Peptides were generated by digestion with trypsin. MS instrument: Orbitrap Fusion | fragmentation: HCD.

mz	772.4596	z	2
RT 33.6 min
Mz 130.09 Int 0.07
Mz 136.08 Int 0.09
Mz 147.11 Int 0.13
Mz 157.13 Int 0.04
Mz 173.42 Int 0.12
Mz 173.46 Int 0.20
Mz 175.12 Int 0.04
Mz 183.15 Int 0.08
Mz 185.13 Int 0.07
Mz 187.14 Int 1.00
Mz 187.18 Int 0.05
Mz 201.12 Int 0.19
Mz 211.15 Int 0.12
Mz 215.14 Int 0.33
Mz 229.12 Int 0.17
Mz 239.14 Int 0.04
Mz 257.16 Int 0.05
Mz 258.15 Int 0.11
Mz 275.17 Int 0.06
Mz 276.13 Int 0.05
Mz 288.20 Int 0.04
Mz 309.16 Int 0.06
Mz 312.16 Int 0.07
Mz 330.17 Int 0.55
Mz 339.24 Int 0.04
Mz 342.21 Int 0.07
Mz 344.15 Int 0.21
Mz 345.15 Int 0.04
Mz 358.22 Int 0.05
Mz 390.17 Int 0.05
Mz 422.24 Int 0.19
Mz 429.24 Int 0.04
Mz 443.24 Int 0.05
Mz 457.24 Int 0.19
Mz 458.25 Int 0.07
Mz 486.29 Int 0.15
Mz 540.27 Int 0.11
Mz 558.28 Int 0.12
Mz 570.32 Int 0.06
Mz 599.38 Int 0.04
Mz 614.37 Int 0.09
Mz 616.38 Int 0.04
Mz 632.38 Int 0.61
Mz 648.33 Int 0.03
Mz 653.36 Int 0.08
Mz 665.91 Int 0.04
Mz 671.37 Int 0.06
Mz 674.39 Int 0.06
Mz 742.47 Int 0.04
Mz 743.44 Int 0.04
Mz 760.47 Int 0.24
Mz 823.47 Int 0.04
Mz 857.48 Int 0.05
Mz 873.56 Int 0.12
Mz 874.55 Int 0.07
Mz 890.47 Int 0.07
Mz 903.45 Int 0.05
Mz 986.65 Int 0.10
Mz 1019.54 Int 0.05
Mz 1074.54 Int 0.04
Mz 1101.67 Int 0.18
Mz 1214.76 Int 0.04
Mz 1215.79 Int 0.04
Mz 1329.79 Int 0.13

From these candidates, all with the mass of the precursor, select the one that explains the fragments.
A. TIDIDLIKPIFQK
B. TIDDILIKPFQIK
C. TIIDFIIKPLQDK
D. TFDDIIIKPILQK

Option A, TIDIDLIKPIFQK.

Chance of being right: 99%
Annotated peaks: 147.11: y1 +K; 275.17: y2 +Q; 422.24: y3 +F; 632.38: y5 +PI; 760.47: y6 +K; 873.56: y7 +I; 986.65: y8 +L; 1101.67: y9 +D; 1214.76: y10 +I; 1329.79: y11 +D; 215.14: b2 +TI; 330.17: b3 +D; 443.24: b4 +I; 558.28: b5 +D; 671.37: b6 +L; 130.09: y1-NH3; 257.16: y2-H2O; 258.15: y2-NH3; 743.44: y6-NH3; 599.38: y10-NH3++; 312.16: b3-H2O; 540.27: b5-H2O; 653.36: b6-H2O; 187.14: a2; 183.15: int PI-CO; 201.12: int ID-CO; 211.15: int PI; 229.12: int ID; 339.24: int IKP; 344.15: int DID; 358.22: int PIF; 457.24: int IDID